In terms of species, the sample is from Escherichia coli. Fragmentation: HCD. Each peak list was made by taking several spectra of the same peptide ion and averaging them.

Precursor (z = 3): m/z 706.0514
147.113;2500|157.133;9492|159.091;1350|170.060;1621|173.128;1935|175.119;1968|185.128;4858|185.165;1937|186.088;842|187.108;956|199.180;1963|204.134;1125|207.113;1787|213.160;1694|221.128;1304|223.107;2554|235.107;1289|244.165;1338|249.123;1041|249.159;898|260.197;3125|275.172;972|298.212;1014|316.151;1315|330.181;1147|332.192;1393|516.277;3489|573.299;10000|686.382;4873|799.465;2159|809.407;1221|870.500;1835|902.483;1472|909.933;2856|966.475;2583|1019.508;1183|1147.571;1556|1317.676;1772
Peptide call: FSLTVERGEQVAILGPSGAGK
Chance of being right: 99%
Alternatives: none found
Mods: none
Theoretical neutral mass: 2115.1324 Da
Share of listed intensity explained: 63%
Protein: Thiamine import ATP-binding protein ThiQ (thiQ, P31548)
Protein positions: 18-38
Taxon: Escherichia coli
Residues the ladder does not order: F1-S2, L3-E9, P16-S17
Explained peaks:
147.113;2500 [y1]|157.133;9492 [int(AI-CO)]|159.091;1350 [?]|170.060;1621 [?]|173.128;1935 [?]|175.119;1968 [?]|185.128;4858 [int(AI)]|185.165;1937 [?]|186.088;842 [int(GAG)]|187.108;956 [y2-NH3]|199.180;1963 [?]|204.134;1125 [y2]|207.113;1787 [a2]|213.160;1694 [?]|221.128;1304 [?]|223.107;2554 [?]|235.107;1289 [b2]|244.165;1338 [?]|249.123;1041 [?]|249.159;898 [?]|260.197;3125 [?]|275.172;972 [y3]|298.212;1014 [int(AIL)]|316.151;1315 [?]|330.181;1147 [b3-H2O]|332.192;1393 [y4]|516.277;3489 [y6]|573.299;10000 [y7]|686.382;4873 [y8]|799.465;2159 [y9]|809.407;1221 [?]|870.500;1835 [y10]|902.483;1472 [?]|909.933;2856 [?]|966.475;2583 [?]|1019.508;1183 [b9]|1147.571;1556 [b10]|1317.676;1772 [b12]